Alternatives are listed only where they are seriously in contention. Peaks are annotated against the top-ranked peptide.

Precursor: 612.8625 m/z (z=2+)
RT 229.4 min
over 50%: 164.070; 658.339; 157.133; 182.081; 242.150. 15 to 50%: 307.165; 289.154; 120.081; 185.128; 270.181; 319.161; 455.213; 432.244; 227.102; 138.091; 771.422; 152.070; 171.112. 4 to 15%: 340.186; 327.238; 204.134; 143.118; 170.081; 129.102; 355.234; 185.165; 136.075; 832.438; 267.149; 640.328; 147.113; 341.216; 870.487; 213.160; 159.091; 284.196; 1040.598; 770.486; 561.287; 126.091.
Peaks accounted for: 147.113 y1 +K; 204.134 y2 +G; 319.161 y3 +S(fo); 432.244 y4 +L; 561.287 y5 +E; 658.339 y6 +P; 771.422 y7 +I; 870.487 y8 +V; 1040.598 y10 +GL; 185.128 b2 +AI; 242.150 b3 +G; 355.234 b4 +L; 129.102 y1-H2O; 640.328 y6-H2O; 157.133 a2; 327.238 a4; 143.118 int IG-CO; 171.112 int IG; 185.165 int LV-CO; 213.160 int LV; 227.102 int PE; 270.181 int GLV; 284.196 int IGL; 340.186 int IPE; 455.213 int PELS(fo)
Candidates:
- AIGLVIPELS(fo)GK: high
Theoretical neutral mass: 1223.7125 Da
Mass error: -1.7 ppm
Intensity explained: 59%
Bonds covered: 10 of 11
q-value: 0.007

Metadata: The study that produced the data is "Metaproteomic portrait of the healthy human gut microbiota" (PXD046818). Digested with trypsin. Instrument = orbitrap; fragmentation = HCD.